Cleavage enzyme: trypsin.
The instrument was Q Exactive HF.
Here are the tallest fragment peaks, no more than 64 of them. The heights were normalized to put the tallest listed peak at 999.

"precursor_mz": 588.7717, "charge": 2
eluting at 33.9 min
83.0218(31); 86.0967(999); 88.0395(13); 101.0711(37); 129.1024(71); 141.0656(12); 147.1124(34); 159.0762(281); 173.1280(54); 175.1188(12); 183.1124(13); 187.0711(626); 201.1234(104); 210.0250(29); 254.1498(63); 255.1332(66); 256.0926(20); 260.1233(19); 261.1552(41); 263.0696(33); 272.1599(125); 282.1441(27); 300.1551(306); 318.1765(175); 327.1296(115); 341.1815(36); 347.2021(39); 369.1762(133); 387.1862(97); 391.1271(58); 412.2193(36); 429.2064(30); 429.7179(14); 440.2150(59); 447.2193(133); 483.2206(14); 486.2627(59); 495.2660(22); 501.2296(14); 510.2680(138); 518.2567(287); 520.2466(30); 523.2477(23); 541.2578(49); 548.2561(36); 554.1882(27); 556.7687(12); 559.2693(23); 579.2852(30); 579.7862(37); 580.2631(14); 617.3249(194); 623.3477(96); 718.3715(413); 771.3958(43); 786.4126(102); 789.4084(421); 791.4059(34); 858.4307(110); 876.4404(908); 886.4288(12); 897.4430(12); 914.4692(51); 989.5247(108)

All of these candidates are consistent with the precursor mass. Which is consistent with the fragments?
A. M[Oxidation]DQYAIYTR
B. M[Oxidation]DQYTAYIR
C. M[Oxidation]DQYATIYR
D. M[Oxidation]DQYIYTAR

M[Oxidation]DQYIYTAR (D). How many b and y ions does each candidate match? 7 for A, 7 for B, 7 for C and 9 for D.

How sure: 99%
Fragment annotation: y1 = 175.1188, y3 = 347.2021, y4 = 510.2680, y5 = 623.3477, y6 = 786.4126, y7 = 914.4692, b2 = 263.0696, b3 = 391.1271, b4 = 554.1882, y7-17 = 897.4430, b3-64 = 327.1296, parent-64^2 = 556.7687, parent-17^2 = 580.2631, internal-YIY = 440.2150, immonium L/I = 86.0967, immonium D = 88.0395, immonium Q = 101.0711